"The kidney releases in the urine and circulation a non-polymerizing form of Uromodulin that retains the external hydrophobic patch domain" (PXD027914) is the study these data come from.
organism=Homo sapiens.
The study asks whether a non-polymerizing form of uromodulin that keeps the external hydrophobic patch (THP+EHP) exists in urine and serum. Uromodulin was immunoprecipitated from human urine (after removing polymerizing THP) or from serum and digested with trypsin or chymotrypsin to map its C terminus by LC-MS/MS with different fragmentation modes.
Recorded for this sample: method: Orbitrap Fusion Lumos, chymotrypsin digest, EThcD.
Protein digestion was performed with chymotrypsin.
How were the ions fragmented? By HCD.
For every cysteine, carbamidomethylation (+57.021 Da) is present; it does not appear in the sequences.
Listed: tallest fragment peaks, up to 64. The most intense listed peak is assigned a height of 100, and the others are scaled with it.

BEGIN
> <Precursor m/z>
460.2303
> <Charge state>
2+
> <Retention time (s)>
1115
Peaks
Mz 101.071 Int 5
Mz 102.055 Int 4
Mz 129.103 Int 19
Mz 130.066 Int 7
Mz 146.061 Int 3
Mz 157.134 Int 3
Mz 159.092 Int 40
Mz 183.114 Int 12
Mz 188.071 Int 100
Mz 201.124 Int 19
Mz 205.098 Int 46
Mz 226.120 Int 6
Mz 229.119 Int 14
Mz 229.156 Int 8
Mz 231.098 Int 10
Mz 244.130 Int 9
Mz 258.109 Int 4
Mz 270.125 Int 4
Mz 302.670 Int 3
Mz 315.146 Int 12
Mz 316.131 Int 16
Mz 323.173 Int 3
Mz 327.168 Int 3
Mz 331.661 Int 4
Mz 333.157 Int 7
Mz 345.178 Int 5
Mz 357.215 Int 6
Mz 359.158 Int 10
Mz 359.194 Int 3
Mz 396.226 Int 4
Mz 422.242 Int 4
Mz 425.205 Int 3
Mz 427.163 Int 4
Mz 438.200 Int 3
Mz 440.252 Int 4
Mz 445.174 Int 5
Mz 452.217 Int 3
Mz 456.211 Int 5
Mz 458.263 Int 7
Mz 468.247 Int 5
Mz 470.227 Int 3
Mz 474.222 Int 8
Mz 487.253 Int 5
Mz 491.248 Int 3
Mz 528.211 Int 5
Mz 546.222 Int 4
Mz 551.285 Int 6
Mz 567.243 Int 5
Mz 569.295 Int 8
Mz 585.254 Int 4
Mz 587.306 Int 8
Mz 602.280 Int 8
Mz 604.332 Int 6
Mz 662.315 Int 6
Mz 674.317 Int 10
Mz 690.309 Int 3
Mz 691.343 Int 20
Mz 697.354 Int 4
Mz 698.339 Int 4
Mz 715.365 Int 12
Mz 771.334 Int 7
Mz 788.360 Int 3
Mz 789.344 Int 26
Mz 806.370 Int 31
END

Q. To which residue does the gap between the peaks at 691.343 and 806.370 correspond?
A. The gap equals 115.027 and corresponds to aspartate (D), which has a residue mass of 115.027.

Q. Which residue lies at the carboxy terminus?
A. That is tryptophan (W).

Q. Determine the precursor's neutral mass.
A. That works out to 918.446 Da: (m/z − 1.00728) × 2.

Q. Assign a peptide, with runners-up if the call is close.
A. LDKTEQW, probability 99%

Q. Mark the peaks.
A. 101.071 = imm. Q, 102.055 = imm. E, 159.092 = imm. W, 201.124 = a2, 205.098 = y1, 229.119 = b2, 231.098 = internal TE, 244.130 = internal DK, 258.109 = internal EQ, 315.146 = y2-H2O, 316.131 = y2-NH3, 327.168 = internal DKT-H2O, 333.157 = y2, 345.178 = internal DKT, 357.215 = b3, 359.158 = internal TEQ, 359.194 = internal KTE, 440.252 = b4-H2O, 445.174 = y3-NH3, 458.263 = b4, 474.222 = internal DKTE, 487.253 = internal KTEQ, 546.222 = y4-NH3, 569.295 = b5-H2O, 587.306 = b5, 674.317 = y5-NH3, 691.343 = y5, 697.354 = b6-H2O, 698.339 = b6-NH3, 715.365 = b6, 788.360 = y6-H2O, 789.344 = y6-NH3, 806.370 = y6

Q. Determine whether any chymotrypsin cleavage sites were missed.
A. 1; cleavage was missed after L1.

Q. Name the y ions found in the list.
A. y1, y2, y5 and y6.